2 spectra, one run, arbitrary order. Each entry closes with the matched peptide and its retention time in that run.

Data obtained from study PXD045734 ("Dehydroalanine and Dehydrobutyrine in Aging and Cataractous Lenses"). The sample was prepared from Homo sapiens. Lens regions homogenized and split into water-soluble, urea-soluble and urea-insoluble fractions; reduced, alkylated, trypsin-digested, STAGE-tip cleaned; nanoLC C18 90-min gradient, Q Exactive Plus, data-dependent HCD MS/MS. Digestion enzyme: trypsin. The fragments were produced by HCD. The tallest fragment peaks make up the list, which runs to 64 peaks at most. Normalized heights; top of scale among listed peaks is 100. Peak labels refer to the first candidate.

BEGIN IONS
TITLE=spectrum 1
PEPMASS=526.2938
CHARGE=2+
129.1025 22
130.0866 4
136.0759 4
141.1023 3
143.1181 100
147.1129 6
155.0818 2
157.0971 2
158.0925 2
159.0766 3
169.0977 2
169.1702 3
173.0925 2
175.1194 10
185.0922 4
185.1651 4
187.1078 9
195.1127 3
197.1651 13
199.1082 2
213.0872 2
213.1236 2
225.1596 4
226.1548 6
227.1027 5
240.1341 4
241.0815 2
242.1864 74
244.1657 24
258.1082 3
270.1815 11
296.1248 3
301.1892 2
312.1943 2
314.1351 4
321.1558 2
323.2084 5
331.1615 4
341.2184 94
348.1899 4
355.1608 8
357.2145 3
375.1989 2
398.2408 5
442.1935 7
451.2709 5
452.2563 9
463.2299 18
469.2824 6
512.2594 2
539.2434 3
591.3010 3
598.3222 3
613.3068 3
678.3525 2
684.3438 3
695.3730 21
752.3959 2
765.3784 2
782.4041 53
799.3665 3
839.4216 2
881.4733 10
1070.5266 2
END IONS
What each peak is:
147.1129,y1 +K
244.1657,y2 +P
341.2184,y3 +P
469.2824,y4 +Q
598.3222,y5 +E
695.3730,y6 +P
348.1899,y6²⁺
782.4041,y7 +S
881.4733,y8 +V
270.1815,b2 +[Carbamidomethyl]-LV
357.2145,b3 +S
129.1025,y1-H2O
130.0866,y1-NH3
226.1548,y2-H2O
323.2084,y3-H2O
678.3525,y6-NH3
765.3784,y7-NH3
143.1181,a1
242.1864,a2
157.0971,internal SP-CO
169.0977,internal VS-H2O
185.0922,internal SP
187.1078,internal VS
195.1127,internal PP
199.1082,internal PE-CO
227.1027,internal PE
258.1082,internal EQ
296.1248,internal SPE-H2O
314.1351,internal SPE
355.1608,internal PEQ
442.1935,internal SPEQ
Interpretation: [Carbamidomethyl]-LVSPEQPPK (0.90)
tR = 22.1 min

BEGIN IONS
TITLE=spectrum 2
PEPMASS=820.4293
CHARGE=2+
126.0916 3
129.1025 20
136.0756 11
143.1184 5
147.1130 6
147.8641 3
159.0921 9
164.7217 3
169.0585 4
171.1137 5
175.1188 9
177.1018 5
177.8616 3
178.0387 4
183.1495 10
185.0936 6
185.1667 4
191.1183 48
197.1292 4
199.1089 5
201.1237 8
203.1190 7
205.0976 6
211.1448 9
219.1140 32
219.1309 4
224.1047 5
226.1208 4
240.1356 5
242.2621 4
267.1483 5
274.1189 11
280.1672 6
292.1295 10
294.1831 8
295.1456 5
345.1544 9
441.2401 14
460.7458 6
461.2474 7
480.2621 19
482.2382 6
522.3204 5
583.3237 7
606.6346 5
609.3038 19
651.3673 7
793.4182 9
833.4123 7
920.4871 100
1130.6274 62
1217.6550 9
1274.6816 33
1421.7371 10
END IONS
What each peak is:
147.1130,y1 +K
294.1831,y2 +F
480.2621,y3 +W
609.3038,y4 +E
920.4871,y7 +PTI
460.7458,y7²⁺
1130.6274,y9 +PL
1217.6550,y10 +S
1274.6816,y11 +G
1421.7371,y12 +F
219.1140,b2 +AF
129.1025,y1-H2O
191.1183,a2
171.1137,internal PT-CO
177.1018,internal FG-CO
183.1495,internal PL-CO
185.0936,internal SP
199.1089,internal PT
205.0976,internal FG
211.1448,internal PL
267.1483,internal FF-CO
274.1189,internal FGS-H2O
292.1295,internal FGS
295.1456,internal FF
159.0921,immonium W
461.2474,y7²⁺ M+1
Interpretation: AFFGSPLPTIEWFK (0.99)
tR = 53.0 min